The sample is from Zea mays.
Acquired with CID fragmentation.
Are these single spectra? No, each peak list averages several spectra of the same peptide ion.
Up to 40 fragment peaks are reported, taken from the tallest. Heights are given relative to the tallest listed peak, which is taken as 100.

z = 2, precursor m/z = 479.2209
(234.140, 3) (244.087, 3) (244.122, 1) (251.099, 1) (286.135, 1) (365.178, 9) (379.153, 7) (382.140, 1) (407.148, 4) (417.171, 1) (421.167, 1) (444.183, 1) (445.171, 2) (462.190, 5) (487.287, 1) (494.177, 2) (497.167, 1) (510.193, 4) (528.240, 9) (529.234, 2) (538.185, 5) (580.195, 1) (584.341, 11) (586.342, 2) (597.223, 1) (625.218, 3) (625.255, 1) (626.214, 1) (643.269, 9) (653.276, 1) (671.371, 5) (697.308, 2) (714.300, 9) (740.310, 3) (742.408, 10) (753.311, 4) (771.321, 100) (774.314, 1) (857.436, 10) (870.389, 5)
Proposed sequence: SVGADYMSK (confident, 99%)
Intensity explained: 66%
Assignments: 234.140 (y2), 365.178 (y3), 528.240 (y4), 643.269 (y5), 714.300 (y6), 771.321 (y7), 870.389 (y8), 244.122 (b3), 625.255 (y5-H2O), 753.311 (y7-H2O), 244.087 (int. GAD), 382.140 (int. YMS), 407.148 (int. GADY), 497.167 (int. DYMS), 529.234 (y4 iso1)